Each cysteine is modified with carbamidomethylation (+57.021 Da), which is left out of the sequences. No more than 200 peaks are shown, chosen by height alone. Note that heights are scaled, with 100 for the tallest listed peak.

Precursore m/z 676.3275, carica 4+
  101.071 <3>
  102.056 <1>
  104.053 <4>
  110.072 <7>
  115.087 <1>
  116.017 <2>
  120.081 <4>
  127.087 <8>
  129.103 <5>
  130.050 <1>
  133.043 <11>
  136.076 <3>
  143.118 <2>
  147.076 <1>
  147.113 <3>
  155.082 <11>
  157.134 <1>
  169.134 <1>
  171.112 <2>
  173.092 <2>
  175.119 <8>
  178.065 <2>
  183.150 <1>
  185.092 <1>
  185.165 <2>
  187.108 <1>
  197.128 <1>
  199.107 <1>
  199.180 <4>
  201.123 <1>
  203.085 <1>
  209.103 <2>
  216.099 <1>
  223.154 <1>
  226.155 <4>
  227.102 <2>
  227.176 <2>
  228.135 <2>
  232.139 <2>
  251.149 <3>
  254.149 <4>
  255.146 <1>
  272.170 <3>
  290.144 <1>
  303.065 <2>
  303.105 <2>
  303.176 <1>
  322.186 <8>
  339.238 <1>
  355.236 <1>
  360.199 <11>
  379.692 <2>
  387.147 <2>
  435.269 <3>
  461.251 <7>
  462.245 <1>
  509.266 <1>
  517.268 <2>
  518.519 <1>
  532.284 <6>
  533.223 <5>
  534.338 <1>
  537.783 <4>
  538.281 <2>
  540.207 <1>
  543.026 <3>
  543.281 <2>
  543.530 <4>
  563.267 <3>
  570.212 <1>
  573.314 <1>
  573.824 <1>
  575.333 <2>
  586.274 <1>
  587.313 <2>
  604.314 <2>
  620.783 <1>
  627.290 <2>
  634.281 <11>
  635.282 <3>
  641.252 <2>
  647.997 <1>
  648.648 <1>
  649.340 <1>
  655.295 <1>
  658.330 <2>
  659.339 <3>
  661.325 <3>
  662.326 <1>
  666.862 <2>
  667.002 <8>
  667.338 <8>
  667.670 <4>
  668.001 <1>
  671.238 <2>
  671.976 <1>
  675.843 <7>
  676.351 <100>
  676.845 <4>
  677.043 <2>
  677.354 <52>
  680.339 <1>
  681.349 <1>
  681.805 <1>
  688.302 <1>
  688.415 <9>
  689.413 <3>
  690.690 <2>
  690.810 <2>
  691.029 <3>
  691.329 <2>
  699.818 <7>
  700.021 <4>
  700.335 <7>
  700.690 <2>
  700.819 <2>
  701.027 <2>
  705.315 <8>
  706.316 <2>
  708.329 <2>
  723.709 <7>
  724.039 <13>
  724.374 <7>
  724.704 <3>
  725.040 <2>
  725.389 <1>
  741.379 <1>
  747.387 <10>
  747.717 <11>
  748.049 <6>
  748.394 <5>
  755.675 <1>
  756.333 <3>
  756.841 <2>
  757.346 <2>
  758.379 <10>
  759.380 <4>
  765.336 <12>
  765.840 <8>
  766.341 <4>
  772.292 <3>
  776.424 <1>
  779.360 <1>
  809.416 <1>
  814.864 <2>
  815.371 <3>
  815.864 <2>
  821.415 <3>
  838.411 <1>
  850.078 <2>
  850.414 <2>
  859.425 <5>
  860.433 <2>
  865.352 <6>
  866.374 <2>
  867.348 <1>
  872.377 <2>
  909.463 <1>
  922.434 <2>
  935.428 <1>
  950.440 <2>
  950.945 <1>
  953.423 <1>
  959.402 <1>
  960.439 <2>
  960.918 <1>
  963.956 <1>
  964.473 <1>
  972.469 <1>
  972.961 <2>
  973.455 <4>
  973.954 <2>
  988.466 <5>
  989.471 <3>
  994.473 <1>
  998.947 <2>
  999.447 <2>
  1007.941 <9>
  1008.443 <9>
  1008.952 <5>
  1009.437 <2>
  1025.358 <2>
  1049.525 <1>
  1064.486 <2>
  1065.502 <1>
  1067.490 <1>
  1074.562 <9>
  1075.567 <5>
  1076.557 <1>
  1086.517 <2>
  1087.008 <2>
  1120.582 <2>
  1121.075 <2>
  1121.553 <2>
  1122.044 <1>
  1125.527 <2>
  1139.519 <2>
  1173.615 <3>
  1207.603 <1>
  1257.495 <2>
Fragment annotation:
175.119: y1 +R
232.139: y2 +G
303.176: y3 +A
360.199: y4 +G
461.251: y5 +T
532.284: y6 +A
661.325: y7 +E
758.379: y8 +P
379.692: y8^2
859.425: y9 +T
988.466: y10 +E
1125.527: y11 +H
563.267: y11^2
620.783: y12^2 +N[Deamidated]
699.818: y14^2 +AS
765.336: y15^2 +M
814.864: y16^2 +V
872.377: y17^2 +D
959.402: y19^2 +SS
1007.941: y20^2 +P
1064.486: y21^2 +L
755.675: y22^3 +H
779.360: y23^3 +A
850.078: y25^3 +VL
155.082: b2 +GP
254.149: b3 +V
575.333: b6 +LAH
688.415: b7 +L
1074.562: b11
537.783: b11^2
1173.615: b12 +V
587.313: b12^2
922.434: b18^2
655.295: y13-H2O^2
690.810: y14-H2O^2
756.333: y15-H2O^2
998.947: y20-H2O^2
963.956: b19-H2O^2
127.087: a2
226.155: a3
169.134: int PV-CO
171.112: int TP-CO
173.092: int AT
185.092: int PS
197.128: int PV
199.107: int TP
203.085: int MA
209.103: int AH
223.154: int HL-CO
227.102: int PE
251.149: int HL
322.186: int LAH
435.269: int LAHL
102.056: imm E
104.053: imm M
110.072: imm H
538.281: b11^2+i
662.326: y7+i
689.413: b7+i
756.841: y15-H2O^2+i
757.346: y15-H2O^2+2i
759.380: y8+i
765.840: y15^2+i
766.341: y15^2+2i
815.371: y16^2+i
850.414: y25^3+i
860.433: y9+i
989.471: y10+i
999.447: y20-H2O^2+i
1008.443: y20^2+i
1008.952: y20^2+2i
1075.567: b11+i
Proposed sequence: GPVLAHLPSSDVMASN[Deamidated]HETPEATGAGR
Confidence: 95%
Modifications: deamidation on N16
Molecular formula: C113H180N34O41S
Monoisotopic mass: 2701.2766 Da
Error: +1.6 ppm
Share of listed intensity explained: 36%
From protein: Centrosomal protein of 170 kDa protein B (CEP170B, Q9Y4F5)
Location: 1049-1075
Order not fixed by the main ion series: G1-P2, A14-S15

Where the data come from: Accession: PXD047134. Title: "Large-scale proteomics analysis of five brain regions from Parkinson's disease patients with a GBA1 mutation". Sample: Homo sapiens. The protein sample was treated with trypsin for digestion. Precursors were fragmented using HCD; instrument: Q Exactive HF.